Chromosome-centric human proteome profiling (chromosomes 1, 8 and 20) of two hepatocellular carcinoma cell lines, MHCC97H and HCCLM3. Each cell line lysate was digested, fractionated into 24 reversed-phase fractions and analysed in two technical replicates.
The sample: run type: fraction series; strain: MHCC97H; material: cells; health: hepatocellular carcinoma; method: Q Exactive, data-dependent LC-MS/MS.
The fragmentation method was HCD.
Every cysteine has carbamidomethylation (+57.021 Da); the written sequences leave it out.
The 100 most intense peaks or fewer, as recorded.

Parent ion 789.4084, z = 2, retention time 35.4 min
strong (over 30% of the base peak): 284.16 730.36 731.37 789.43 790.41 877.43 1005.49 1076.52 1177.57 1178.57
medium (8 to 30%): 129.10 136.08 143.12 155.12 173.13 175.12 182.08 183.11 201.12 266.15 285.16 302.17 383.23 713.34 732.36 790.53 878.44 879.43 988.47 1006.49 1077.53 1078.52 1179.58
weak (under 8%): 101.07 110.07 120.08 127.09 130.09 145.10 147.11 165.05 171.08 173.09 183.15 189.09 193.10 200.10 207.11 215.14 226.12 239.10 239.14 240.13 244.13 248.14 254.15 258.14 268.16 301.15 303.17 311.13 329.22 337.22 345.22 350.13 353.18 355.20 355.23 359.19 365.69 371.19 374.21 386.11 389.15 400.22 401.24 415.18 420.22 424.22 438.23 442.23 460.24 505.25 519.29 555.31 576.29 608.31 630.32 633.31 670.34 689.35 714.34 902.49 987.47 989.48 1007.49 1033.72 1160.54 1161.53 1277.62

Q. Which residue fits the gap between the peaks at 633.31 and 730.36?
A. Peak-to-peak difference 97.05; matches proline (P), residue mass 97.05.

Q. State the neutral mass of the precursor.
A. 1576.802 Da. Working: subtract the proton mass 1.00728 from the m/z, then multiply by 2.

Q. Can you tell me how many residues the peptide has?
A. The peptide is 15 residues long.

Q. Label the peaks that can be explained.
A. immonium Q (101.07) | immonium F (120.08) | int TA-28 (145.10) | int ST-18 (171.08) | int TA (173.09) | a2 (173.13) | y1 (175.12) | b2-18 (183.11) | int ST (189.09) | int AQ (200.10) | b2 (201.12) | int PGA (226.12) | b3-18 (284.16) | b3-18 M+1 (285.16) | int TAQ (301.15) | b3 (302.17) | b3 M+1 (303.17) | y3 (345.22) | y7^2+ (365.69) | b4-18 (383.23) | int VTAQ (400.22) | b4 (401.24) | y4 (505.25) | b6-18 (555.31) | y5 (576.29) | y6 (633.31) | y13^2+ (689.35) | y7-17 (713.34) | y7-17 M+1 (714.34) | y7 (730.36) | y7 M+1 (731.37) | y7 M+2 (732.36) | y8 (877.43) | y8 M+1 (878.44) | y9-17 (988.47) | y9-17 M+1 (989.48) | y9 (1005.49) | y9 M+1 (1006.49) | y9 M+2 (1007.49) | y10 (1076.52) | y10 M+1 (1077.53) | y11-17 (1160.54) | y11 (1177.57) | y11 M+1 (1178.57) | y11 M+2 (1179.58)

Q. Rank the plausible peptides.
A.
1. LSTVTAQFPGACGLR, probability 99%